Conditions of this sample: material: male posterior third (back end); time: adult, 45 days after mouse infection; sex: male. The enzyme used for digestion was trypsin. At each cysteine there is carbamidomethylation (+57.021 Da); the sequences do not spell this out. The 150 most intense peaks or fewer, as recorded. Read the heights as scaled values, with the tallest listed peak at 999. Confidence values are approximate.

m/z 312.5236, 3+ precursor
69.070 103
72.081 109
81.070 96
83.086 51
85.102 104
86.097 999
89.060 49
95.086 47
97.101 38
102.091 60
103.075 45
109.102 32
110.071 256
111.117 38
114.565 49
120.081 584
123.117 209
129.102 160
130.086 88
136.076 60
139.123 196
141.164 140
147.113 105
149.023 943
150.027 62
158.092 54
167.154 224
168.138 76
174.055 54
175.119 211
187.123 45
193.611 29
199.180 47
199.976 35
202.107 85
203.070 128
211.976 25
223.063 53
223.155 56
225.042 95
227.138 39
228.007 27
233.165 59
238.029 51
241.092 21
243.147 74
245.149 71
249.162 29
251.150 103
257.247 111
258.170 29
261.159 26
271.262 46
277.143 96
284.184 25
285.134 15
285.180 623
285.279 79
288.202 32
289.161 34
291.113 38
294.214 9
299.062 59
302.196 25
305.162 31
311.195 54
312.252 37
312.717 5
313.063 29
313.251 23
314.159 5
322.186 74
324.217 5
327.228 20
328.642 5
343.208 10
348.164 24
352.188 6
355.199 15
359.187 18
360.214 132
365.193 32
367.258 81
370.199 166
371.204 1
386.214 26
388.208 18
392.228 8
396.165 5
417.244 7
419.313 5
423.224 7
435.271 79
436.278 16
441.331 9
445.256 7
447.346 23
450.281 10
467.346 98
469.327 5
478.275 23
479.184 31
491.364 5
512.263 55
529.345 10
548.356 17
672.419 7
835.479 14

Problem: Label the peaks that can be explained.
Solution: 86.097 imm. L/I; 120.081 imm. F; 110.071 imm. H; 175.119 y1; 370.199 b3-H2O; 360.214 a3; 251.150 b2; 435.271 y3; 322.186 y2; 223.155 a2; 158.092 y1-NH3; 305.162 y2-NH3; 388.208 b3; 548.356 y4; 436.278 y3 13C; 343.208 y5^2+; 371.204 b3-H2O 13C

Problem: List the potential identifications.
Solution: HLHILFR [0.99]

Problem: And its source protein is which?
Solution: acid phosphatase (G4VLJ3), residues 48 to 54.